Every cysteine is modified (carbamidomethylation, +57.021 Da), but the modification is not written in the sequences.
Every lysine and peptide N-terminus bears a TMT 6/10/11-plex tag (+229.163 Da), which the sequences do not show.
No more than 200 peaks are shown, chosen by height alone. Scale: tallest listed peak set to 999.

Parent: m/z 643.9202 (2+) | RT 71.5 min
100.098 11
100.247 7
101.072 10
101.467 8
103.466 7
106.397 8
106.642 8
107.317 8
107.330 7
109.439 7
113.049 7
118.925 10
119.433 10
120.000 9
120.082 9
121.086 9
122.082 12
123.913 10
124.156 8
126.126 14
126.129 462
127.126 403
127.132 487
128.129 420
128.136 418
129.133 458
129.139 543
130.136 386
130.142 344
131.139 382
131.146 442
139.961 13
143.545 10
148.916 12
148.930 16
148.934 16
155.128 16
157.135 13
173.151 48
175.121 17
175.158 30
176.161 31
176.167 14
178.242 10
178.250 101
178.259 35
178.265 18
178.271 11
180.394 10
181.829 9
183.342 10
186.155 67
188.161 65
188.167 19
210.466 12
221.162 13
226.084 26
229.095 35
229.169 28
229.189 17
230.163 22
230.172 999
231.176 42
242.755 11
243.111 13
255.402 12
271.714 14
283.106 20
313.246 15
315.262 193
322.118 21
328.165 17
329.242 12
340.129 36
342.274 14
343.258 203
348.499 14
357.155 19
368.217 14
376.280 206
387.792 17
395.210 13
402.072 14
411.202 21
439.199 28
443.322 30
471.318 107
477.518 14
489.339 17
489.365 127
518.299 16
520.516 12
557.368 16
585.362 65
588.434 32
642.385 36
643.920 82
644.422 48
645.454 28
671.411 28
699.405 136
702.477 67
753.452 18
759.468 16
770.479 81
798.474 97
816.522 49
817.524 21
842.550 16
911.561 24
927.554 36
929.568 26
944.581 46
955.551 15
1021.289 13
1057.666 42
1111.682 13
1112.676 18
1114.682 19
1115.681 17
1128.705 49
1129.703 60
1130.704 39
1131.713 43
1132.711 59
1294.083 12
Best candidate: IQNGGVLK (99%)
Modified residues: only the fixed ones
Theoretical neutral mass: 1285.8124 Da
Precursor error: +10.5 ppm
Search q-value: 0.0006
Protein: Pyruvate kinase (Dhaf_2755, B8FWG8)
Species: Desulfitobacterium hafniense
Observed mass: 1285.826 Da
Order not shown by the fragments: none
Matched peaks: 376.280 is y1; 489.365 is y2; 588.434 is y3; 702.477 is y5; 816.522 is y6; 944.581 is y7; 343.258 is b1; 471.318 is b2; 585.362 is b3; 699.405 is b5; 798.474 is b6; 911.561 is b7; 927.554 is y7-NH3; 315.262 is a1; 443.322 is a2; 557.368 is a3; 671.411 is a5; 770.479 is a6; 643.920 is p^2; 229.095 is int(NGG); 328.165 is int(NGGV); 357.155 is int(QNGG); 101.072 is imm Q; 230.172 is cleaved tag; 126.126 is reporter; 126.129 is reporter; 127.126 is reporter; 127.132 is reporter; 128.129 is reporter; 128.136 is reporter; 129.133 is reporter; 129.139 is reporter; 130.136 is reporter; 130.142 is reporter; 131.139 is reporter; 131.146 is reporter; 231.176 is cleaved tag isotope; 644.422 is p^2 isotope; 817.524 is y6 isotope

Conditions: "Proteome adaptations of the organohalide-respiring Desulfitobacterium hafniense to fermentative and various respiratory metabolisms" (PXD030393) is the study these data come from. This one is from Desulfitobacterium hafniense DCB-2. Sample details: strain: DCB-2; material: cells; extract: OFF-Gel peptide fraction; fraction: 12. Protease used: trypsin. These are HCD spectra acquired on Orbitrap Fusion Lumos.